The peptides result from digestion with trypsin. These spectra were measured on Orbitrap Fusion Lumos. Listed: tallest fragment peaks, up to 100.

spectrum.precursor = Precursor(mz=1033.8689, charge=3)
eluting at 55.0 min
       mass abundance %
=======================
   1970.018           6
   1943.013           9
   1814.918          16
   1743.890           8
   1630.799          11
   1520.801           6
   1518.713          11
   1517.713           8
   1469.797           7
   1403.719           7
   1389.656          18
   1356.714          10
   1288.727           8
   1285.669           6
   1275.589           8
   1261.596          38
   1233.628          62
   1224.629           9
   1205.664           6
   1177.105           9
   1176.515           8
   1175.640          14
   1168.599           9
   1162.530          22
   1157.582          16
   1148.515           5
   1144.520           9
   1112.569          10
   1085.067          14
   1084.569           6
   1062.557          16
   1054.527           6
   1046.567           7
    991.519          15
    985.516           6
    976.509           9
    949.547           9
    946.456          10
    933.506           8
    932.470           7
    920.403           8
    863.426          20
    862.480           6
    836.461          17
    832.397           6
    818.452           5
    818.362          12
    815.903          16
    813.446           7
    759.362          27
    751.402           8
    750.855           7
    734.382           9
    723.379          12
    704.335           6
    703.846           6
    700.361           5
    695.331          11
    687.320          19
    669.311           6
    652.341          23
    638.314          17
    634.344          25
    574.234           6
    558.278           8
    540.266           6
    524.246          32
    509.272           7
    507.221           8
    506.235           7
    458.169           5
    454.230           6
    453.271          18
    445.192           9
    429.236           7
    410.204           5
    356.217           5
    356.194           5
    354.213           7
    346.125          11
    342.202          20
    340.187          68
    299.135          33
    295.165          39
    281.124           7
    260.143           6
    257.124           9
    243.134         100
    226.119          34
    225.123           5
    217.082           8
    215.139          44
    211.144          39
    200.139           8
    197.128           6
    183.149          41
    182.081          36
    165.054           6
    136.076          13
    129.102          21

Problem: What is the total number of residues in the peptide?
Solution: It contains 27 residues.

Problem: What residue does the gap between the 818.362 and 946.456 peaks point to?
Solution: It works out to 128.094, which fits lysine (K) (residue mass 128.095).

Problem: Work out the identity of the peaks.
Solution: y1 182.081; y2 295.165; y5 634.344; y8 932.470; y10 1157.582; y11 1285.669; y12 1356.714; y13 1469.797; b2 243.134; b3 342.202; b4 429.236; b5 558.278; b6 687.320; b7 818.362; b8 946.456; b10 1162.530; b11 1261.596; b12 1389.656; b12^2 695.331; b13 1517.713; b13^2 759.362; b14 1630.799; b14^2 815.903; b15 1743.890; b16 1814.918; b17 1943.013; b19^2 1084.569; b22^2 1233.628; b2-18 225.123; b5-18 540.266; b6-18 669.311; b10-18 1144.520; b22-18^2 1224.629; a2 215.139; internal PL-28 183.149; internal AK 200.139; internal PL 211.144; internal SE 217.082; internal PQ 226.119; internal QQ 257.124; internal MK 260.143; internal PSN-18 281.124; internal PSN 299.135; internal PLE 340.187; internal SEE 346.125; internal KPQ 354.213; internal VQQ 356.194; internal LEL 356.217; internal PQPS 410.204; internal EVSE 445.192; internal PLEL 453.271; internal NPLE 454.230; internal PSNPL 509.272; internal PQPSN 524.246; internal PSNPLE 638.314; immonium Y 136.076; b19^2+i 1085.067; b13+i 1518.713

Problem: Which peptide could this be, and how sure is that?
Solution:
* IEVSEEMKSEVQQLLAKPQPSNPLELY: 99%

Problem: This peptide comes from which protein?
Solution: GLPGLI family protein (CTM46_10965, A0A2D3LNA0), residues 257 to 283 (not unique: other genes encoding it, 8).

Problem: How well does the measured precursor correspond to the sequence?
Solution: Theoretical m/z 1033.8688; mass error +0.1 ppm.

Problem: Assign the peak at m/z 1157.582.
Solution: m/z 1157.582 is identified as y10, representing the last 10 residues (PQPSNPLELY), charge 1+.